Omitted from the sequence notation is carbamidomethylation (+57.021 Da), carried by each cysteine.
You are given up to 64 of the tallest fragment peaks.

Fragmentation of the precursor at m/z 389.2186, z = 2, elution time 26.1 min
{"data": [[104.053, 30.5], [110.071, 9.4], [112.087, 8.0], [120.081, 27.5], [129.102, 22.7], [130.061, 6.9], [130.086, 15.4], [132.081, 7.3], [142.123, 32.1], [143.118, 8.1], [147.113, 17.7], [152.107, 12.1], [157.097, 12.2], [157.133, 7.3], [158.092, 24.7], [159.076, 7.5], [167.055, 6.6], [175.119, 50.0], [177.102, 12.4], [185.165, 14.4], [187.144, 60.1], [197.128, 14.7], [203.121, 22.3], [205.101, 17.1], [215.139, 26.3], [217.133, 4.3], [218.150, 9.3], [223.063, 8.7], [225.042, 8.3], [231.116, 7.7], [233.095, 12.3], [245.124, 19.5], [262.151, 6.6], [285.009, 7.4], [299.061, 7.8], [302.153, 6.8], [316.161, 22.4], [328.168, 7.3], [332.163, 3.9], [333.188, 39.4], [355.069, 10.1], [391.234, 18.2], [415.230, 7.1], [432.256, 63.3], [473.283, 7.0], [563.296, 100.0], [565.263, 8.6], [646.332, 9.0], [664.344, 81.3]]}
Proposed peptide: ITMVASR
Confidence: firm
Molecular formula: C32H60N10O10S; Precursor mass error: +1.5 ppm; Intensity explained: 68%; Backbone bonds with an ion: 6 of 6; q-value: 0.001; Protein: YbjN domain-containing protein (Synpcc7942_1412, Q31NC7); Location: 113-119; Observed mass: 776.423 Da; Termini: one end was not made by the enzyme
Fragment matches: 104.05 -> immonium M, 112.09 -> immonium R-NH3, 158.09 -> y1-NH3, 159.08 -> int AS, 175.12 -> y1, 187.14 -> a2, 197.13 -> b2-H2O, 203.12 -> int MV-CO, 205.10 -> int TM-CO, 215.14 -> b2, 231.12 -> int MV, 233.10 -> int TM, 245.12 -> y2-NH3, 262.15 -> y2, 302.15 -> int MVA, 316.16 -> y3-NH3, 328.17 -> b3-H2O, 332.16 -> int TMV, 333.19 -> y3, 415.23 -> y4-NH3, 432.26 -> y4, 563.30 -> y5, 646.33 -> y6-H2O, 664.34 -> y6

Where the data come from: Species: Synechococcus elongatus PCC 7942 = FACHB-805. Sample details: strain: PCC 7942; material: isolated thylakoid membranes; genotype: wild type; medium: BG11; treatment: growth light (40 µmol photons m-2 s-1); time: 14 days. Digestion enzyme: trypsin. Source instrument: Q Exactive.